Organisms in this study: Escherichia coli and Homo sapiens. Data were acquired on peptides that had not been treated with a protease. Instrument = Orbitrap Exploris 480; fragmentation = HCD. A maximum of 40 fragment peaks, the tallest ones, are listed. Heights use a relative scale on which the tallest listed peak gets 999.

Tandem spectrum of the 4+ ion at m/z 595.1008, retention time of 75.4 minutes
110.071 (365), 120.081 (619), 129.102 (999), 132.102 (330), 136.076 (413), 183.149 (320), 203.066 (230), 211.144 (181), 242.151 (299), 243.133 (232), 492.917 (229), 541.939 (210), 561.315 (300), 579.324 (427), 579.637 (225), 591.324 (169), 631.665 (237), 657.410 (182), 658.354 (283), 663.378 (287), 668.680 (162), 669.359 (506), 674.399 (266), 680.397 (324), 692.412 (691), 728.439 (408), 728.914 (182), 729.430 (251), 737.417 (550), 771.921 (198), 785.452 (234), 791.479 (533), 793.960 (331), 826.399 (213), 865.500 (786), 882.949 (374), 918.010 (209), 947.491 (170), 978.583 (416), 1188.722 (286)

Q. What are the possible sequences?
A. VHLQTLVLNGNPLLHAQLRQL
Chance of being right: 0.98

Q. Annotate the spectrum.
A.
132.10 y1
657.41 y5
728.44 y6
865.50 y7
978.58 y8
1188.72 y10
680.40 y12^2
737.42 y13^2
793.96 y14^2
579.32 b5
692.41 b6
791.48 b7
242.15 y2-H2O
243.13 y2-NH3
785.45 y14-NH3^2
561.32 b5-H2O
674.40 b6-H2O
183.15 int(PL-CO)
211.14 int(PL)
110.07 H immonium

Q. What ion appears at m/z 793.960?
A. The identity of the m/z 793.960 peak is y14^2: the last 14 residues (LNGNPLLHAQLRQL), charge 2+.

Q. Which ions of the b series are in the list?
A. b5, b6 and b7.